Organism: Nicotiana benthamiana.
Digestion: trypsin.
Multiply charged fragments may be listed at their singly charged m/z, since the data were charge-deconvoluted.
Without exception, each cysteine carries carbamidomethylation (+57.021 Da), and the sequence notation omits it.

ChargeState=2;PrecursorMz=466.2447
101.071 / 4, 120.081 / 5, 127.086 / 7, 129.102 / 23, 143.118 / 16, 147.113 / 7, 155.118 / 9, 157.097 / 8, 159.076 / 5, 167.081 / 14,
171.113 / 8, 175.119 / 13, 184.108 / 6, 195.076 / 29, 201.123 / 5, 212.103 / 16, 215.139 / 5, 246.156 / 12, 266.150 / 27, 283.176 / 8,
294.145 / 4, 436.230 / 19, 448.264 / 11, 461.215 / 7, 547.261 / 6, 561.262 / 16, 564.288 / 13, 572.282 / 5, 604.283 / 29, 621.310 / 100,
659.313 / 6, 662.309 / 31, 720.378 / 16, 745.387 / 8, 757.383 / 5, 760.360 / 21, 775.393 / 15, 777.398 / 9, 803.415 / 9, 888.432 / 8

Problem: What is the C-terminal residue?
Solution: Arginine, i.e. R.

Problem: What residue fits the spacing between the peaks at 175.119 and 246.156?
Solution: Here the gap is 71.037, a match for alanine (A) with its residue mass of 71.037.

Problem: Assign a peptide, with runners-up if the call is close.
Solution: GVLTAEDAR
Estimated probability: 0.99

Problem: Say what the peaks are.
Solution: 129.102 = a2 | 157.097 = b2 | 175.119 = y1 | 246.156 = y2 | 561.262 = y5 | 662.309 = y6 | 775.393 = y7

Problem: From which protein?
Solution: (S)-2-hydroxy-acid oxidase (LOC104238841, A0A1U7XHU1, Nicotiana sylvestris), residues 247 to 255 (shared; other genes: 9).

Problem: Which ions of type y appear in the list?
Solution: y1, y2, y5, y6 and y7.